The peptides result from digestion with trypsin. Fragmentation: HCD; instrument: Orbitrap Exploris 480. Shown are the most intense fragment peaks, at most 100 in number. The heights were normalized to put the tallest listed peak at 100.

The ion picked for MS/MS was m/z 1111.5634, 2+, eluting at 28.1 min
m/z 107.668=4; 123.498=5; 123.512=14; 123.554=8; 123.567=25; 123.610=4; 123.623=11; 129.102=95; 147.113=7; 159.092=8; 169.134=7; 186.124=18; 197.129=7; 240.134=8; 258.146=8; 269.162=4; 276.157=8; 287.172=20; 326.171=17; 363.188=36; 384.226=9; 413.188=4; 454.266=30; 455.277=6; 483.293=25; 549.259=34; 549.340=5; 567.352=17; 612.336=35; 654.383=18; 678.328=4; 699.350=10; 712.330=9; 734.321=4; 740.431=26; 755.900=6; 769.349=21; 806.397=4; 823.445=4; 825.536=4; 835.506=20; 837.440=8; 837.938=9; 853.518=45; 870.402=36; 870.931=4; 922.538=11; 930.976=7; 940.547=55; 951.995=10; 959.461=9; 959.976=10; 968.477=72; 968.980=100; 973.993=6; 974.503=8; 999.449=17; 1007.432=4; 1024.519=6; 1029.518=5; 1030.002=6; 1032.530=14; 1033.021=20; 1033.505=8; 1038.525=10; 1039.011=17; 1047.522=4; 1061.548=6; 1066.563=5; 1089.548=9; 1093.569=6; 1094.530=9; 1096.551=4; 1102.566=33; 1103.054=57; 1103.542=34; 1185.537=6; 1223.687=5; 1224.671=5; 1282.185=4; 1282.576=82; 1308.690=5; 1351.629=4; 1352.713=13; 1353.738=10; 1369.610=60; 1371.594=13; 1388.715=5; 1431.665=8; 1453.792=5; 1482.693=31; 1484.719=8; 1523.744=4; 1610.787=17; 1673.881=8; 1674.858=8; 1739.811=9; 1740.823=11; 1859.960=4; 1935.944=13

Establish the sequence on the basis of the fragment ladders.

The precursor ion (m/z 1111.5634, charge 2+) has a neutral mass of 2221.112 Da.

y ladder (C-terminus first), start = water + proton (19.018):
y1 147.113: +128.095 = K
y2 276.157: +129.044 = E
y3 363.188: +87.031 = S
y4 549.259: +186.071 = W
y5 712.330: +163.071 = Y
y6 769.349: +57.019 = G
y7 870.402: +101.053 = T
y8 999.449: +129.047 = E
y9 1185.537: +186.088 = W
y10 1282.576: +97.039 = P
y11 1369.610: +87.034 = S
y12 1482.693: +113.083 = L/I
y13 1610.787: +128.094 = K
y14 1739.811: +129.024 = E
y16 1935.944: +196.133 = a gap that fits P + V (order open)
From the end of the y ladder to the whole peptide (MH+): 286.18 = an unresolved gap

Stepping through the b ions from the N-terminus, beginning from a proton (1.007):
b(n) 287.172: +286.165 = an unresolved gap
b(n) 384.226: +97.054 = P
b(n) 483.293: +99.067 = V
b(n) 612.336: +129.043 = E
b(n) 740.431: +128.095 = K
b(n) 853.518: +113.087 = L/I
b(n) 940.547: +87.029 = S
b(n) 1223.687: +283.140 = a gap that fits P + W (order open)
b(n) 1352.713: +129.026 = E

Reading, N- to C-terminus: <286.165>PVEKLSPWETGYWSEK (unresolved stretches are given as masses). Any L could be I.

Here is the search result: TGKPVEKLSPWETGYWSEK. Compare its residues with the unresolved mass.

286.165 = TGK (calculated 286.164)
Its calculated mass is 2221.106 Da, and the precursor gives 2221.112.

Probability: 99%
Peak identities: y1-H2O 129.102; y1 147.113; immonium W 159.092; internal-PV-CO 169.134; internal-GK 186.124; internal-PV 197.129; y2-H2O 258.146; b3-H2O 269.162; y2 276.157; b3 287.172; internal-PVE 326.171; y3 363.188; b4 384.226; internal-KPVE 454.266; b5 483.293; y4 549.259; internal-PVEKL 567.352; b6 612.336; internal-PVEKLS 654.383; y5 712.330; internal-PWETGY 734.321; b7 740.431; b14²⁺ 755.900; y6 769.349; b8-H2O 835.506; b15²⁺ 837.440; b15²⁺+i 837.938; b8 853.518; y7 870.402; b9-H2O 922.538; b9 940.547; y16-H2O²⁺ 959.461; y16-NH3²⁺ 959.976; y16²⁺ 968.477; y16²⁺+i 968.980; b17²⁺ 973.993; y8 999.449; b18-H2O²⁺ 1029.518; b18-NH3²⁺ 1030.002; y17²⁺ 1032.530; b18²⁺ 1038.525; p-H2O²⁺ 1102.566; p-NH3²⁺ 1103.054; y9 1185.537; b11 1223.687; y10 1282.576; b12 1352.713; y11 1369.610; b13 1453.792; y12 1482.693; y13 1610.787; b15 1673.881; y14 1739.811; y14+i 1740.823; b16 1859.960; y16 1935.944